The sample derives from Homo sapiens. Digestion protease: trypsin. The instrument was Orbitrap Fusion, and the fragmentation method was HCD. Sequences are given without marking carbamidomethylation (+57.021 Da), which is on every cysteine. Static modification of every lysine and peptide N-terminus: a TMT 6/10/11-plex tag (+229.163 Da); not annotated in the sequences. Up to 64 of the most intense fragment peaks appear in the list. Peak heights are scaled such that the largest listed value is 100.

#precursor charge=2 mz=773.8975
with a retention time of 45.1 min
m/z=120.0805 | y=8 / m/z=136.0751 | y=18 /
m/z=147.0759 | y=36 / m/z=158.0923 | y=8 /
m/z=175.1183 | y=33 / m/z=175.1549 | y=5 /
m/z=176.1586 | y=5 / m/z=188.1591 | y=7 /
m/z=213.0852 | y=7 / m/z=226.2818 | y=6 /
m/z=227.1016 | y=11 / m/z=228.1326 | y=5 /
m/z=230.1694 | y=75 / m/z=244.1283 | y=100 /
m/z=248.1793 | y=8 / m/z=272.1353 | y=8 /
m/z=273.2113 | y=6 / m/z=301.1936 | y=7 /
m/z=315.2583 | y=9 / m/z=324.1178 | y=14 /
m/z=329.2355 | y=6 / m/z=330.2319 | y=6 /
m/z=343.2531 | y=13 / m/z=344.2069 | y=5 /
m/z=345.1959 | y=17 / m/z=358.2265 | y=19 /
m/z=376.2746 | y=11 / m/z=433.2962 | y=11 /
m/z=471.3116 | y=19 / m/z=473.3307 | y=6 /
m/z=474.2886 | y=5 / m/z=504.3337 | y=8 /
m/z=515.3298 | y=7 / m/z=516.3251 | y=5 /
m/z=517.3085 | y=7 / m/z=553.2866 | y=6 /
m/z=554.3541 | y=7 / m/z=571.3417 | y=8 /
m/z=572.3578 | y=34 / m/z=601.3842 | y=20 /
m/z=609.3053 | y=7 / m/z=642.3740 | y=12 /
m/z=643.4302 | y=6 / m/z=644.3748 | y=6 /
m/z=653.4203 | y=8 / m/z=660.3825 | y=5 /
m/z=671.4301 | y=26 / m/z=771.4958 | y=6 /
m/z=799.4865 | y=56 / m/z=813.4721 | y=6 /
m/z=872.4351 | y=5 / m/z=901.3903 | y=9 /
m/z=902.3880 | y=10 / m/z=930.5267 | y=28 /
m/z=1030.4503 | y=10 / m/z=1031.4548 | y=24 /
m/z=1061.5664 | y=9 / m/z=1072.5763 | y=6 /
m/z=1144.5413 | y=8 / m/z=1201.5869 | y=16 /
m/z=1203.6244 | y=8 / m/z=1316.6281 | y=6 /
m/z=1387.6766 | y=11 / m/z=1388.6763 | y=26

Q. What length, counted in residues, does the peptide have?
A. It has 11 residues.

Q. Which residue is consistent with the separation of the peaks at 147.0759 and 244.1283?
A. The spacing of 97.0524 matches proline (P), whose residue mass is 97.0528.

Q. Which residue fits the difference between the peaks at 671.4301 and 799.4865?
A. With a residue mass of 128.0586, glutamine (Q) matches the gap of 128.0564.

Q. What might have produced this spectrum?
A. QLTVQMMQNPQ - near certain

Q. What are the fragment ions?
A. 147.0759 = y1 | 227.1016 = y2-NH3 | 230.1694 = intact tag | 244.1283 = y2 | 330.2319 = a1 | 358.2265 = b1 | 471.3116 = b2 | 554.3541 = b3-H2O | 572.3578 = b3 | 643.4302 = a4 | 653.4203 = b4-H2O | 671.4301 = b4 | 771.4958 = a5 | 799.4865 = b5 | 930.5267 = b6 | 1061.5664 = b7

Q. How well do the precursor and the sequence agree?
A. The theoretical value, m/z 773.8996, yields a relative error of -2.7 ppm.

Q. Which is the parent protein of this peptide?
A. Nucleosome assembly protein 1-like 1 (NAP1L1, P55209), residues 37 to 47.

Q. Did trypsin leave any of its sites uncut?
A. Zero.

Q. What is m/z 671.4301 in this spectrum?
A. m/z 671.4301 is identified as b4, representing the first 4 residues (QLTV), charge 1+.